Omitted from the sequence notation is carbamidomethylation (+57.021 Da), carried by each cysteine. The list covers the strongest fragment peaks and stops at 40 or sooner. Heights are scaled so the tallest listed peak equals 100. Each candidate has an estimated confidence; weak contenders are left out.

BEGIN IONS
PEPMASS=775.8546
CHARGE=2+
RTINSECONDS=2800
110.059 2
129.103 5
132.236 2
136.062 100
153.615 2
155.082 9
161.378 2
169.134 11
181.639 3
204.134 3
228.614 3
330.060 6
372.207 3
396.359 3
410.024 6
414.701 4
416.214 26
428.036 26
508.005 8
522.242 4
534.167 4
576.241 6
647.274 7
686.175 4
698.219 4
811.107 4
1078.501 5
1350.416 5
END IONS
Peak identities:
- 129.103: y_1-H2O+
- 204.134: y_2+
- 416.214: y_4+
- 576.241: y_5+
- 647.274: y_6+
Possible sequences:
1. LSGPVSTMMACPDGK: very likely
Modifications: only the fixed ones
Calculated mass: 1549.6939 Da
Matched intensity: 18%
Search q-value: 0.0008
Measured neutral mass: 1549.695 Da
Order taken from the database: L1-M9, P12-D13, G14-K15

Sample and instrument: For digestion, trypsin was used.